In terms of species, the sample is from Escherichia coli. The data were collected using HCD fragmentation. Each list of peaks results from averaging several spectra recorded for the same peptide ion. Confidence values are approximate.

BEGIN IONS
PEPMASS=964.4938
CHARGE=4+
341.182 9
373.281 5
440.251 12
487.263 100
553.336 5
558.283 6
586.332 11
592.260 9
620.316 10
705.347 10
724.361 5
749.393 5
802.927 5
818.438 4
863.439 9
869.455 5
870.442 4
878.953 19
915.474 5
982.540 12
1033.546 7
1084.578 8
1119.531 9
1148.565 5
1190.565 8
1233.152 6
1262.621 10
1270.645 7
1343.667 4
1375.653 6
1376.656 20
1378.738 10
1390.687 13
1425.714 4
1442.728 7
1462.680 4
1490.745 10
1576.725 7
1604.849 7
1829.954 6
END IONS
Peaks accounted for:
ion	m/z
int. DKP	341.182
b11^2	558.283
b6	620.316
y15^2	802.927
y17^2	915.474
y9	982.540
y21^2	1084.578
y24^2	1233.152
b12	1262.621
y13	1378.738
b13	1390.687
y14-17	1490.745
y15	1604.849
y17	1829.954
Proposed peptide: VHSAPQPAQQAFQPAEPVAAPQPEPVAEPAPVMDKPK, 0.90
Modifications: none | Share of listed intensity explained: 29% | Protein match: Cell division protein ZipA (zipA, P77173) | Location: 153-189 | Taxon: Escherichia coli